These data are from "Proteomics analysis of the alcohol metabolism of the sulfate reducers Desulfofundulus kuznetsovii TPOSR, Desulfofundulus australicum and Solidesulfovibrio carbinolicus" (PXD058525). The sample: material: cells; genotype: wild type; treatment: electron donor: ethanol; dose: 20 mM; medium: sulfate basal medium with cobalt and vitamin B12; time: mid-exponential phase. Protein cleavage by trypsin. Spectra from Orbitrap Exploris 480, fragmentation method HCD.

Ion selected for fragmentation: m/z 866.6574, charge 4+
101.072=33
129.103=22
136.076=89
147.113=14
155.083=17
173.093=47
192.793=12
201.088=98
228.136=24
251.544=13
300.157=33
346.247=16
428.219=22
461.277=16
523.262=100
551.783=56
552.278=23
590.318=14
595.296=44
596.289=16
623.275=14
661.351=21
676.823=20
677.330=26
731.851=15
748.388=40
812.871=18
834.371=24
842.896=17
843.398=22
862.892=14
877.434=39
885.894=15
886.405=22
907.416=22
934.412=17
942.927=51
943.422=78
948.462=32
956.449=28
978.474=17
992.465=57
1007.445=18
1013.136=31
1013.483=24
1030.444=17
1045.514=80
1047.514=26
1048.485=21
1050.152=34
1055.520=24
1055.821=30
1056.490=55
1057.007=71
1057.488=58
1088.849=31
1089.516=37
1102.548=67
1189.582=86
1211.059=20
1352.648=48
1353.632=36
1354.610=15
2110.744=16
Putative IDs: {"AEVQEQEFQHKDETANVQYSGPAESAEDAKK": 0.99}
Modified residues: none | Intensity explained: 64% | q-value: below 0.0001 | Protein match: Protein translocase subunit SecA (secA, A0A4P6HRF0) | Residues: 777-807
Ion assignments: 147.113: y1, 346.247: y3, 461.277: y4, 590.318: y5, 661.351: y6, 748.388: y7, 877.434: y8, 948.462: y9, 1045.514: y10, 523.262: y10²⁺, 1102.548: y11, 551.783: y11²⁺, 1189.582: y12, 595.296: y12²⁺, 1352.648: y13, 676.823: y13²⁺, 201.088: b2, 300.157: b3, 428.219: b4, 885.894: b15²⁺, 942.927: b16²⁺, 992.465: b17²⁺, 1056.490: b18²⁺, 129.103: y1-H2O, 731.851: y14-H2O²⁺, 943.422: b8-H2O, 934.412: b16-NH3²⁺, 173.093: a2, 155.083: internal GP, 228.136: internal VQ, 101.072: Q immonium, 136.076: Y immonium, 677.330: y13²⁺ M+1